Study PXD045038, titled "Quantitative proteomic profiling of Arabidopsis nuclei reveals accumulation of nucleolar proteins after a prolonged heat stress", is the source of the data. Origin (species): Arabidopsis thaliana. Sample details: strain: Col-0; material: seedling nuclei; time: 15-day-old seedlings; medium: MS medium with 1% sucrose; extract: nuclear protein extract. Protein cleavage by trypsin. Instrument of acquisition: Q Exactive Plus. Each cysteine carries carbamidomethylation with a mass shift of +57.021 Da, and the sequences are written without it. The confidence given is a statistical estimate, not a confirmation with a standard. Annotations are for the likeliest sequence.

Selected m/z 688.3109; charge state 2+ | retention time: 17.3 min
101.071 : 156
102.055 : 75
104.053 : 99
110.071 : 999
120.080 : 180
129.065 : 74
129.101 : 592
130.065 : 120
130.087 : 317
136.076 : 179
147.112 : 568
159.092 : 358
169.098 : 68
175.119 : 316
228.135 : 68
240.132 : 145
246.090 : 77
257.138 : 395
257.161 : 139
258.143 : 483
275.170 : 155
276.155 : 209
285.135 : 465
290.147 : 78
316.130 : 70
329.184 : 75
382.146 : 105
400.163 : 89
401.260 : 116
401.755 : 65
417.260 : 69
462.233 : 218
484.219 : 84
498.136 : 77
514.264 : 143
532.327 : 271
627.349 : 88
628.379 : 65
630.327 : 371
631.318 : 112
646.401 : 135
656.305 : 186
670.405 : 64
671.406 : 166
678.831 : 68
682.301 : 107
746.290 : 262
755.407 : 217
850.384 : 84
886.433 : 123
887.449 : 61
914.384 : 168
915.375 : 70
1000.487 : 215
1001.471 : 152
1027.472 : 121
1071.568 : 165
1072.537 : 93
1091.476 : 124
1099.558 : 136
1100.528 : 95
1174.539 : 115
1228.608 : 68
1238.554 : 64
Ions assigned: immonium Q 101.071, immonium E 102.055, immonium M 104.053, immonium H 110.071, immonium F 120.080, y1-H2O 129.101, y1-NH3 130.087, y1 147.112, immonium W 159.092, internal PA 169.098, a2 257.138, y2-H2O 258.143, y2 276.155, b2 285.135, internal WE 316.130, b3-H2O 382.146, b3 400.163, y3 462.233, internal PAWE 484.219, y5 630.327, p-CH4SO²⁺ 656.305, b6 746.290, b8-CH4SO 850.384, b8 914.384, y9 1091.476, y10 1238.554
Assignment: HFDM[Oxidation]AQPAWEK, very high, 99%
Chemical formula: C62H86N16O18S | Theoretical neutral mass: 1374.6027 Da | Precursor error: +3.3 ppm | Bond coverage: 7 of 10 | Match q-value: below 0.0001 | Precursor neutral mass: 1374.607 Da